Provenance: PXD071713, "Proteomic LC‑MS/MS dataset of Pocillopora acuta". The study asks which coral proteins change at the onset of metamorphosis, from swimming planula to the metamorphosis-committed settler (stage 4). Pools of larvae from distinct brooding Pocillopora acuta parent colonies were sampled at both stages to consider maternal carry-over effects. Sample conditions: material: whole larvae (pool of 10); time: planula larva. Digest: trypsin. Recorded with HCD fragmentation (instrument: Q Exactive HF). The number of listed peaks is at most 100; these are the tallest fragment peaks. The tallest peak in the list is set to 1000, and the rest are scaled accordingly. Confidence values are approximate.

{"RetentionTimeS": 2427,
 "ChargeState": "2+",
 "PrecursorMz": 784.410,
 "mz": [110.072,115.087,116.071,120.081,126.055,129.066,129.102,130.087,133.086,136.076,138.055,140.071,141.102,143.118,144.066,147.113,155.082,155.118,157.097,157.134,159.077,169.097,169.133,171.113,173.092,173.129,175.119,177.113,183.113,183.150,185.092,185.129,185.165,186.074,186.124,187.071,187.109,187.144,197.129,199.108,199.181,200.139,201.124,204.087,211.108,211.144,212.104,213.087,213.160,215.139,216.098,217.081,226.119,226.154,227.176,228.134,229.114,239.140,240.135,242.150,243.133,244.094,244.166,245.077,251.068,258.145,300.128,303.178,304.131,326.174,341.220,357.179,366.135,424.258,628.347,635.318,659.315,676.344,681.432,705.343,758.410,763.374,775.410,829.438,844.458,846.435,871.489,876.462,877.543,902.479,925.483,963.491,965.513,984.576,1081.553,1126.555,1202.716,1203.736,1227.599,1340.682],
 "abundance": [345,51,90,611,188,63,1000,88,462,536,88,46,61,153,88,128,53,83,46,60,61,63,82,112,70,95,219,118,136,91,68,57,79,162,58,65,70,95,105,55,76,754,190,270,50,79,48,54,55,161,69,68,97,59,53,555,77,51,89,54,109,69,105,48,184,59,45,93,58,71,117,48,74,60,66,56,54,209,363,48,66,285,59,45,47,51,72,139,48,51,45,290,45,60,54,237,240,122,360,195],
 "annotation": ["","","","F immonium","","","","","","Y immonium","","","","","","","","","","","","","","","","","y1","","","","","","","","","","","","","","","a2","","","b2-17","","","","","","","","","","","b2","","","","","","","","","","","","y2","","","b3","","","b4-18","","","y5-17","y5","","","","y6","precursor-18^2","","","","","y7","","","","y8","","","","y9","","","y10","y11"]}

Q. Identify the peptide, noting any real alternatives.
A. NIITYSLSPFEQR (high, 99%)

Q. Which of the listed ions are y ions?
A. y1, y2, y5, y6, y7, y8, y9, y10 and y11.

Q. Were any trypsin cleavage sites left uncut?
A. It has none.

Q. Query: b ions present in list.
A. b2 and b3.